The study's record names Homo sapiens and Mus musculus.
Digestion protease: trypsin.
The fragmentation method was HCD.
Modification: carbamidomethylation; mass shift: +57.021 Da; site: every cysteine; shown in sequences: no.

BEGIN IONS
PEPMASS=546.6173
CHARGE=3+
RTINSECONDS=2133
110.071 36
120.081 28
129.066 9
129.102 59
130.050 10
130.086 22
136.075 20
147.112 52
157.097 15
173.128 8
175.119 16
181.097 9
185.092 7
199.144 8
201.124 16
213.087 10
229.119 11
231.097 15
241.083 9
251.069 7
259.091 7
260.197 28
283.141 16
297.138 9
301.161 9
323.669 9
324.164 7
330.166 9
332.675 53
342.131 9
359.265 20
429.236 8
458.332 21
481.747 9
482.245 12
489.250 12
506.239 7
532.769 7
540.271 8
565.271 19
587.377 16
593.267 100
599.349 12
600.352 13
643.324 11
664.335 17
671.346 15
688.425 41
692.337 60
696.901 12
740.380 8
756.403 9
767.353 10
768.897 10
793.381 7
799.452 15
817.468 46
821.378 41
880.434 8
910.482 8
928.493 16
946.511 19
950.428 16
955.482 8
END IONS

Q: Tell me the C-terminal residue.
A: Lysine (K)

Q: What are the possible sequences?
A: SGRYEVEETEVVIK
Est. probability: 0.99
Alternative assignments: -

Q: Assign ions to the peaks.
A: 593.267 (b5) | 692.337 (b6) | 129.102 (y1-18) | 147.112 (y1) | 817.468 (y7) | 688.425 (y6) | 821.378 (b7) | 260.197 (y2) | 130.086 (y1-17) | 458.332 (y4) | 359.265 (y3) | 136.075 (immonium Y) | 946.511 (y8) | 565.271 (a5) | 587.377 (y5) | 928.493 (y8-18) | 950.428 (b8) | 201.124 (int EV-28) | 799.452 (y7-18) | 231.097 (int ET) | 229.119 (int EV) | 213.087 (int ET-18) | 301.161 (b3) | 297.138 (b5^2) | 330.166 (int TEV) | 241.083 (int EE-18) | 429.236 (int TEVV) | 199.144 (int VV) | 506.239 (int GRYE) | 793.381 (a7) | 259.091 (int EE)

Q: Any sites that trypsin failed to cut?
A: Uncut after R3; total 1.

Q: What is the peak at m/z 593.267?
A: m/z 593.267, ion b5, the first 5 residues (SGRYE), charge 1+.